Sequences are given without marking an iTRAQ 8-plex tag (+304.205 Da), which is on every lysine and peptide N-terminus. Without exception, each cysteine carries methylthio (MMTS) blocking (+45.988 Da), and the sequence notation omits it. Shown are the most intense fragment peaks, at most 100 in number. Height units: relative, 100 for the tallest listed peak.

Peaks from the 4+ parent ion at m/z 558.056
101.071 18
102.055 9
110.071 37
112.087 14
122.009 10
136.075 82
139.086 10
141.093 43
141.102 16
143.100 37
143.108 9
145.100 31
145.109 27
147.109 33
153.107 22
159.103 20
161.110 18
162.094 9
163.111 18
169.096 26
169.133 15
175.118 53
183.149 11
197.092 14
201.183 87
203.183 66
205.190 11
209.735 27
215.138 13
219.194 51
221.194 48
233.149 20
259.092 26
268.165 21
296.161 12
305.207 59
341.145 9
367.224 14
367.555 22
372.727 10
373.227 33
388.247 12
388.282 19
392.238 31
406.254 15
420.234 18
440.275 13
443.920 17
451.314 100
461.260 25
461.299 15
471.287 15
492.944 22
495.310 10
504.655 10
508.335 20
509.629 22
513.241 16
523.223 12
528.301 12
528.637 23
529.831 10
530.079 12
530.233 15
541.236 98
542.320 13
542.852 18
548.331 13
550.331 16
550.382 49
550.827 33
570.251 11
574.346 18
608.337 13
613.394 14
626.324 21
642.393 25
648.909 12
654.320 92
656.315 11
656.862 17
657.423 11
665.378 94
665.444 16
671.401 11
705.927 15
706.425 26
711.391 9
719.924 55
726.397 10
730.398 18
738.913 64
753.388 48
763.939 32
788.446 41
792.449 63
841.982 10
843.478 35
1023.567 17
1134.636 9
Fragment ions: y1 +R 175.118, y5 2+ 495.310, y6 3+ +Q 373.227, y8 2+ +PD 665.378, y8 3+ 443.920, y9 2+ +F 738.913, y9 3+ 492.944, y10 2+ +V 788.446, b1 +S 392.238, b2 +C 541.236, b3 +I 654.320, b4 +V 753.388, y6-H2O 2+ 550.331, y6-NH3 2+ 550.827, y7-NH3 2+ 608.337, y8-NH3 2+ 656.862, y9-NH3 2+ 730.398, b2-H2O 523.223, a2 513.241, a3 626.324, internal PDQ 341.145, imm Q 101.071, imm E 102.055, imm R-NH3 112.087
Putative peptide: SCIVFPDQPEKRR
Estimated confidence: high
Monoisotopic mass: 2228.2019 Da | Bond coverage: 8 of 12 | Observed mass: 2228.195 Da | Order not shown by the fragments: P6-D7, P9-R12

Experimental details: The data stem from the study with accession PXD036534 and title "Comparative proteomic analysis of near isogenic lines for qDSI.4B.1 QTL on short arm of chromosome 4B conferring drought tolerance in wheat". The sample was taken from Triticum aestivum. Near-isogenic wheat lines differing at the drought tolerance QTL qDSI.4B.1 on chromosome 4BS (tolerant versus susceptible isolines) were grown under well-watered or drought stress conditions, and flag leaves were sampled 7 days after anthesis. Leaf proteomes were compared by iTRAQ 8-plex labelling to find proteins behind the tolerance, with three biological replicates. Flag leaf protein extracted in SDS buffer, chloroform/methanol precipitated, trypsin digested, reduced/alkylated (TCEP/MMTS), iTRAQ 8-plex labelled and pooled; high-pH C18 fractionation into 12 fractions; nanoLC C18 on Q Exactive HF, data-dependent MS/MS. Experimental condition: strain: near-isogenic line pair qDSI.4B.1-8; material: flag leaf; time: 7 days after anthesis; fraction: 8. The proteins had been digested by trypsin. Run on Q Exactive HF.